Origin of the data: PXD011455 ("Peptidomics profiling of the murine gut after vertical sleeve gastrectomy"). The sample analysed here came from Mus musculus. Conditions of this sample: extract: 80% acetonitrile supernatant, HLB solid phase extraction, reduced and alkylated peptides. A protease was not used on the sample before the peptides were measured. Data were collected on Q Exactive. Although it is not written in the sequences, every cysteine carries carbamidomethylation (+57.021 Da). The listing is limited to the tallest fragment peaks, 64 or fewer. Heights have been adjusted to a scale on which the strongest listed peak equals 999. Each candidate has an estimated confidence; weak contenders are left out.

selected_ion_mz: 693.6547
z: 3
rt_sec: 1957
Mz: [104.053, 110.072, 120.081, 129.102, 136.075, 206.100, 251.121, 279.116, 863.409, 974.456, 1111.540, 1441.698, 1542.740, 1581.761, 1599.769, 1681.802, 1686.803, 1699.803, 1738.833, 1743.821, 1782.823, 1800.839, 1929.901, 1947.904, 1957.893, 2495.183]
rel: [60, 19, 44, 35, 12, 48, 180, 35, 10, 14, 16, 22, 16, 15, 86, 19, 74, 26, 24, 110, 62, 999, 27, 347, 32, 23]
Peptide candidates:
  MFGGSGTSSRPSSNRSYVTT - 0.90
Modifications: none
Elemental formula: C85H135N27O32S
Calculated monoisotopic mass: 2077.9487 Da
Precursor mass error: -3.1 ppm
Matched intensity: 90%
Cleavages seen: 8 of 19
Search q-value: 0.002
Protein match: Vimentin (Vim, P20152)
Organism: Mus musculus
Precursor neutral mass: 2077.942 Da
Order not fixed by the main ion series: S8-R10, P11-T20
Peaks accounted for: immonium M = 104.05 | immonium F = 120.08 | immonium Y = 136.08 | a2 = 251.12 | b2 = 279.12 | y17-H2O++ = 863.41 | y19++ = 974.46 | y10 = 1111.54 | y13 = 1441.70 | y14 = 1542.74 | y15-H2O = 1581.76 | y15 = 1599.77 | y16 = 1686.80 | y17 = 1743.82 | y18-H2O = 1782.82 | y18 = 1800.84 | y19-H2O = 1929.90 | y19 = 1947.90